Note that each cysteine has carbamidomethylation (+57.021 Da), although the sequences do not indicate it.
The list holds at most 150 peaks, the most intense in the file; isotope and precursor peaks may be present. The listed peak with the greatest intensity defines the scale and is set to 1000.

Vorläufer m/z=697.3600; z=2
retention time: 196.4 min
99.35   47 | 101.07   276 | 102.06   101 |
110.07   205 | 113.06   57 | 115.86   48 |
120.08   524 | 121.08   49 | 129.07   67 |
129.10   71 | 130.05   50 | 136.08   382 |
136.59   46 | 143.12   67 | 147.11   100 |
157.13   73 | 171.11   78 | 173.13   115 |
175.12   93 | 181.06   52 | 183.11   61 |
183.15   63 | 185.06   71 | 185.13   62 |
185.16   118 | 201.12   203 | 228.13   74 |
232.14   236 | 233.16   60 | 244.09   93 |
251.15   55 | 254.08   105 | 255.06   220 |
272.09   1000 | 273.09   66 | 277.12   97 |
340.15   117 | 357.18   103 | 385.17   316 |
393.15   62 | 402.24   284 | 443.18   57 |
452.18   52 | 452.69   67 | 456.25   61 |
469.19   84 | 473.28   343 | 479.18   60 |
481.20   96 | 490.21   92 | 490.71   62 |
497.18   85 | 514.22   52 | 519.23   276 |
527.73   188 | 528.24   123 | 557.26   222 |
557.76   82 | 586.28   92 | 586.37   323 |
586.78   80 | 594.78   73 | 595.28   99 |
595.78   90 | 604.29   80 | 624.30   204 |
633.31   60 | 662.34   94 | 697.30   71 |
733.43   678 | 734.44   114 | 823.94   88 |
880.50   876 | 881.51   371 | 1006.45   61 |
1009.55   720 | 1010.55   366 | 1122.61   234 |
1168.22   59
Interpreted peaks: int AG-CO 101.07, imm E 102.06, imm F 120.08, imm F+i 121.08, int AG 129.07, a1 130.05, int GI-CO 143.12, int LA-CO 157.13, int GI 171.11, y1 175.12, int LA 185.13, int NL 228.13, y2 232.14, a2 244.09, b2-H2O 254.08, b2-NH3 255.06, b2 272.09, b2+i 273.09, int EF 277.12, a3 357.18, b3 385.17, y4 402.24, y5-NH3 456.25, y5 473.28, b4-NH3 497.18, b4 514.22, y6 586.37, y7 733.43, y7+i 734.44, y8 880.50, y9 1009.55, y9+i 1010.55, y10 1122.61
Candidate: (ac)-DNLEFFLAGIGR
Assignment confidence: 99%
PTMs: acetylation on the N-terminus; Chemical formula: C64H96N16O19; Calculated mass: 1392.7038 Da; Precursor mass error: +1.2 ppm; Matched intensity: 62%; Protein: Fatty acid synthase (FASN, P49327); Order not shown by the fragments: D1-N2, G9-I10

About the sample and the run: Derived from Homo sapiens. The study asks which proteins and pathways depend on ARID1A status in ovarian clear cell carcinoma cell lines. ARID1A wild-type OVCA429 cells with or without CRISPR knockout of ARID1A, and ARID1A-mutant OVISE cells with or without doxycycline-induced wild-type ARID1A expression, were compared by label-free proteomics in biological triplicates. The enzyme used for digestion was trypsin. Fragmentation technique: HCD.